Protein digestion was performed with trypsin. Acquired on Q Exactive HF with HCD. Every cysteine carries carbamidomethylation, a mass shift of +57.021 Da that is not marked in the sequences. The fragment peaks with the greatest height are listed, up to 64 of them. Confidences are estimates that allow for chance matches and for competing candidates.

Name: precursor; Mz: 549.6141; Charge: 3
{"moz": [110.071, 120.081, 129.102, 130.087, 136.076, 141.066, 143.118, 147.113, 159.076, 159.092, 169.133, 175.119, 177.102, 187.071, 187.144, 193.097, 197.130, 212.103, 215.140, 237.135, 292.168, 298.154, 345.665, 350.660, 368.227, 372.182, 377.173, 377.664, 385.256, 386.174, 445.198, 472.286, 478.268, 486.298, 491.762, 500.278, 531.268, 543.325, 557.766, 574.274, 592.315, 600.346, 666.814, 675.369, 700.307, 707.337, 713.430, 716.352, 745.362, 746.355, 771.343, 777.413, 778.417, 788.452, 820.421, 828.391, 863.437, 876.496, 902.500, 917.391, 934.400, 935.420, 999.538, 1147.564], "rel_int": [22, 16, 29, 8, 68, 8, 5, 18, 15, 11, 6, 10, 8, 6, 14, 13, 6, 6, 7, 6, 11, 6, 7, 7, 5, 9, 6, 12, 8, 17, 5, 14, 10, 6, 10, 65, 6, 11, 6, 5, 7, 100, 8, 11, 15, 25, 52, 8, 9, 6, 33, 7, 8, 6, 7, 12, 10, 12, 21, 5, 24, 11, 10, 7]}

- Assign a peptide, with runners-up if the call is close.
  1) TLHSM(ox)NAYLGASPIR, probability 99%

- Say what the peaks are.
  imm. H = 110.071, imm. Y = 136.076, int. AS-H2O = 141.066, int. AS = 159.076, y1 = 175.119, a2 = 187.144, b2-H2O = 197.130, b2 = 215.140, y6-NH3++ = 292.168, b6++ = 350.660, y3-NH3 = 368.227, b7-H2O++ = 377.173, b7-NH3++ = 377.664, y3 = 385.256, b7++ = 386.174, y4 = 472.286, y5 = 543.325, y6 = 600.346, b6 = 700.307, y7 = 713.430, b7 = 771.343, y8 = 876.496, b8-NH3 = 917.391, b8 = 934.400